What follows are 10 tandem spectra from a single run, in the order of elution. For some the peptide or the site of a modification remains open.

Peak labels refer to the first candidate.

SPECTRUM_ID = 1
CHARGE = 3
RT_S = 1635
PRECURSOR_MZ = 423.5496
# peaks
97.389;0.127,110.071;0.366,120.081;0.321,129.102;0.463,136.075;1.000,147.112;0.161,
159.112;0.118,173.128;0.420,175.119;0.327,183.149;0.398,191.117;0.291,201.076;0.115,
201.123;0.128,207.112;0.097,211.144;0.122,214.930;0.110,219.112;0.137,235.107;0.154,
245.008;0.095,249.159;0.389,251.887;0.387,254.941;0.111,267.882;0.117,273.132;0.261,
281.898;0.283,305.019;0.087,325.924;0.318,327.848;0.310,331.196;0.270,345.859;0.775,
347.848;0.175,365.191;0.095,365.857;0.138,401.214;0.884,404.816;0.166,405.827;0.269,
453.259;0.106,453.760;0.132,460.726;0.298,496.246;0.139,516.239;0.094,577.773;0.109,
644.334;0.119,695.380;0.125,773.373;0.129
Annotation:
* 136.075 = imm. Y
* 401.214 = y3
* 249.159 = a2
* 175.119 = y1
* 120.081 = imm. F
* 460.726 = y7 2+
* 496.246 = y8 2+
* 773.373 = y6
* 644.334 = y5
* 577.773 = y9 2+
* 516.239 = y4
Proposed peptide: IYAFEKDPER as its M+1 isotope (very high, 99%)
Calculated mass: 1266.6245 Da

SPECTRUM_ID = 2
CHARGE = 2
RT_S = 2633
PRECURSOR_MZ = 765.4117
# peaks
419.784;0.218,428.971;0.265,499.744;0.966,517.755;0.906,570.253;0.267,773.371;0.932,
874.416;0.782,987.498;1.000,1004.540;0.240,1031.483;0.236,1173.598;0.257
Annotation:
* 987.498 = y10
* 773.371 = y8
* 874.416 = y9
* 570.253 = internal PATANN(deam)
* 1173.598 = y12
Proposed peptide: VGSLSVITPATANN(deam)GK (moderate, 75%); alternatively VGSLSVITPATAN(deam)NGK (very low, 15%)

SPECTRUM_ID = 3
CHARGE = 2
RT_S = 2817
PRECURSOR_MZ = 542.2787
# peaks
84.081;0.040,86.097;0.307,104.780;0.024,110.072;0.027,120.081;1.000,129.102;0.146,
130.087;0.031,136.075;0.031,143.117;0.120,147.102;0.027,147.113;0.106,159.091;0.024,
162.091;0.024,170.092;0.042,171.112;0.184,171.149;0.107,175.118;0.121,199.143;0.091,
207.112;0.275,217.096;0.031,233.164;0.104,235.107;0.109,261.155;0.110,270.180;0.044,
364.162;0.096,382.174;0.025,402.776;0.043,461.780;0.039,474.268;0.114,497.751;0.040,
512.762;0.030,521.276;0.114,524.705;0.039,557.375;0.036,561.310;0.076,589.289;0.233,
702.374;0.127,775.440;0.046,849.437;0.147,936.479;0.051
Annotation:
* 120.081 = imm. F
* 86.097 = imm. L/I
* 207.112 = a2
* 589.289 = y5
* 849.437 = y7
* 129.102 = y1-H2O
* 702.374 = y6
* 474.268 = y4
* 261.155 = y2
* 235.107 = b2
* 147.113 = y1
* 364.162 = b3-H2O
* 936.479 = y8
* 84.081 = imm. K-NH3
* 130.087 = y1-NH3
* 217.096 = b2-H2O
* 382.174 = b3
Proposed peptide: FSFIN(deam)NVNK (high, 95%)
Calculated mass: 1082.5397 Da

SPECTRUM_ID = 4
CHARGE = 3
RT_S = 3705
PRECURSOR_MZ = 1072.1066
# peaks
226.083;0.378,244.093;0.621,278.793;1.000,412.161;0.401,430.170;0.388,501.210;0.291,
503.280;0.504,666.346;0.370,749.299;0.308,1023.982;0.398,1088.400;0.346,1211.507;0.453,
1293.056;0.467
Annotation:
* 244.093 = b2
* 503.280 = y4
* 1211.507 = y20 2+
* 412.161 = b3-H2O
* 430.170 = b3
* 226.083 = b2-H2O
* 666.346 = y5
* 501.210 = b4
Proposed peptide: ENWAEYAMESNFDEN(deam)DDETEKYNIEK (very low, 25%); alternatively ENWAEYAMESN(deam)FDENDDETEKYNIEK (very low, 25%); alternatively ENWAEYAMESNFDENDDETEKYNIEK as its M+1 isotope (very low, 10%)

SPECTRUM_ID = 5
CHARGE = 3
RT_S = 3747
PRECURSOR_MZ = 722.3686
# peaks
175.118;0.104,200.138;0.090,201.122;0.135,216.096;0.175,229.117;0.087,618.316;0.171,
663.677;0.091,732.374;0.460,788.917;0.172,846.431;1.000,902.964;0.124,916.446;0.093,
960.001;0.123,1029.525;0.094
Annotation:
* 846.431 = y13 2+
* 732.374 = y11 2+
* 216.096 = internal TN
* 788.917 = y12 2+
* 618.316 = y9 2+
* 201.122 = internal ID-CO
* 902.964 = y14 2+
* 960.001 = y15 2+
* 175.118 = y1
* 229.117 = internal ID
Proposed peptide: GSTNIDILDLEELREYQR as its M+1 isotope (high, 90%)
Calculated mass: 2163.0808 Da

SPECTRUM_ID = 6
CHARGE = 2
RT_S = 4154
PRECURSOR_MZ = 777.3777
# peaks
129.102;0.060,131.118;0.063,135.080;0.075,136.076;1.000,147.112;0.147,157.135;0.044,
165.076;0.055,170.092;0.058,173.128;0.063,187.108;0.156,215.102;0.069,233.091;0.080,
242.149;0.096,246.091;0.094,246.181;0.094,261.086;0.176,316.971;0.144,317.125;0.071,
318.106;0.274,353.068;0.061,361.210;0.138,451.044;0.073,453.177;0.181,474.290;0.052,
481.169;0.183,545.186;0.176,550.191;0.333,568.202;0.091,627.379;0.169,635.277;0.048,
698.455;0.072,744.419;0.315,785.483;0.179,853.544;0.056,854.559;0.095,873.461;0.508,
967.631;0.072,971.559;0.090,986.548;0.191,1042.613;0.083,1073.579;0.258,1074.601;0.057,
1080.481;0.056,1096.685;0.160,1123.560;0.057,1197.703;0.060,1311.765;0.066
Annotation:
* 136.076 = imm. Y
* 873.461 = y8
* 550.191 = b5-H2O
* 744.419 = y7
* 318.106 = b3
* 1073.579 = y10
* 986.548 = y9
* 481.169 = b4
* 453.177 = a4
* 261.086 = b2
* 187.108 = internal DV-CO
* 147.112 = y1
* 361.210 = y3
* 246.181 = y2
* 568.202 = b5
* 233.091 = a2
* 215.102 = internal DV
* 129.102 = y1-H2O
* 474.290 = y4
Proposed peptide: YN(-nh3)GYSIEGNVLDVK (moderate, 75%)

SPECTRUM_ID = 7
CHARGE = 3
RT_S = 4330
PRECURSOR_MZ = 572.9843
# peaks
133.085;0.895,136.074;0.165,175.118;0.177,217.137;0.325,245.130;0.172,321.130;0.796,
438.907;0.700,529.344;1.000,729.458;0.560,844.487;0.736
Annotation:
* 529.344 = y4
* 844.487 = y7
* 729.458 = y6
* 217.137 = a2
* 175.118 = y1
* 245.130 = b2
Proposed peptide: MLLASNLEDSIQILR as its M+1 isotope (high, 90%)
Calculated mass: 1714.9288 Da

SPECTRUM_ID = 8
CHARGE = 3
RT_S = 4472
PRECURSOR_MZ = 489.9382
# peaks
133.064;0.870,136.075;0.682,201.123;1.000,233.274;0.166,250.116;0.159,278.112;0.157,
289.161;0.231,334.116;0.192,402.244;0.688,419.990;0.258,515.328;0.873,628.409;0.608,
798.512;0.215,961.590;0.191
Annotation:
* 201.123 = a2
* 515.328 = y4
* 402.244 = y3
* 136.075 = imm. Y
* 628.409 = y5
* 289.161 = y2
* 798.512 = y7
* 961.590 = y8
* 250.116 = internal YN-CO
* 278.112 = internal YN
Proposed peptide: DIYNYGLIILNR as its M+1 isotope (very high, 99%)
Calculated mass: 1465.7929 Da

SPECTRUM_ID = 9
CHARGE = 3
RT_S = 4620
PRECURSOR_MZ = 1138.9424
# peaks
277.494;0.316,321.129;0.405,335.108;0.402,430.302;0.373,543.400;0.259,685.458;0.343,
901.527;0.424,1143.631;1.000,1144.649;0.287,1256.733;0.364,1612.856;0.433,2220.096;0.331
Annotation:
* 1143.631 = y11
* 1612.856 = y15
* 901.527 = y9
* 430.302 = y4
* 685.458 = y7
Proposed peptide: FIKEPENSTIESLISINNQLNQTDAAIGILK as its M+1 isotope (low, 50%); alternatively FIKEPEN(deam)STIESLISINNQLNQTDAAIGILK (very low, 10%)

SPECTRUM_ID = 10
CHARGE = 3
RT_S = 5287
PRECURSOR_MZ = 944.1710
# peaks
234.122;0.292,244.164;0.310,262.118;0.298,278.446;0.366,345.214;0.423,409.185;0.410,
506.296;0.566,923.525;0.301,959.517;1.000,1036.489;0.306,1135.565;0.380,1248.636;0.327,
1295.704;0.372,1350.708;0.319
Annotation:
* 959.517 = y9
* 506.296 = y4
* 1295.704 = b12
* 1350.708 = y12
* 923.525 = b8
Proposed peptide: DDKPQILISIGDIAYEVGPDIAPYVK as its M+1 isotope (low, 60%)

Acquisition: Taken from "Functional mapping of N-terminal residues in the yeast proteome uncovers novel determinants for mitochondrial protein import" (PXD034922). Organism of origin: Saccharomyces cerevisiae. IgG affinity purification of protein A-tagged NAT subunits with ribosomes; overnight trypsin digestion; nanoLC C18 50 cm column, 98 min gradient; Q Exactive Plus, positive mode, Top20 data-dependent HCD. Sample conditions: strain: BY4741; material: cells; genotype: NAT3-protein A tagged; treatment: bait Nat3p (NatB); extract: IgG affinity purification of translating ribosomes (sel-TRAP). Proteolysis: trypsin. Fragmentation: HCD.